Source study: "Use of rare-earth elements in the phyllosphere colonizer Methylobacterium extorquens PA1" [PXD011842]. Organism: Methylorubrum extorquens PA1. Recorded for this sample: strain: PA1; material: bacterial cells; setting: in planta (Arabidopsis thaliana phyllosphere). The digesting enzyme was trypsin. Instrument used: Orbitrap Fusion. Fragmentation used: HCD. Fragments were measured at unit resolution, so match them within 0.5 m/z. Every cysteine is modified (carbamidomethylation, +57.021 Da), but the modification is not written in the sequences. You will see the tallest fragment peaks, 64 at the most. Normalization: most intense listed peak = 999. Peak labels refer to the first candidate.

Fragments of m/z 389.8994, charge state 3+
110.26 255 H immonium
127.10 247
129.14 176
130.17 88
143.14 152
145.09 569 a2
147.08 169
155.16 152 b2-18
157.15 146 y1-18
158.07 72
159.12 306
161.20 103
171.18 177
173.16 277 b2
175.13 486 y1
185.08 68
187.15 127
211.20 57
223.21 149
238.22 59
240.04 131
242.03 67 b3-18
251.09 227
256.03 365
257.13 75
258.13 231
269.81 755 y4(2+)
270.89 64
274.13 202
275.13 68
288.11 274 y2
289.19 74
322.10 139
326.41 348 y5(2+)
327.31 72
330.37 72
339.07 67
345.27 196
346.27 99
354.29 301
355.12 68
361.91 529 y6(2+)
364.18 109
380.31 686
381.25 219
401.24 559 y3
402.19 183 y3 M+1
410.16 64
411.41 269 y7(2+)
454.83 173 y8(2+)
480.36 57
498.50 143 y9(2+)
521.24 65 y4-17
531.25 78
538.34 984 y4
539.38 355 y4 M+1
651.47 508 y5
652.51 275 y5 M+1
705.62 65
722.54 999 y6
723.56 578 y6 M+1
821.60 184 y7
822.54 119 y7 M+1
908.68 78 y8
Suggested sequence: ATSSVALHILR
Chance of being right: 0.99
Elemental formula: C51H90N16O15 | Monoisotopic mass: 1166.6772 Da | Explained intensity: 62% | Cleavages seen: 9 of 10 | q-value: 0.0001 | Protein: Ribonuclease E (rne, A0AAX3WBP7) | Organism: Methylorubrum extorquens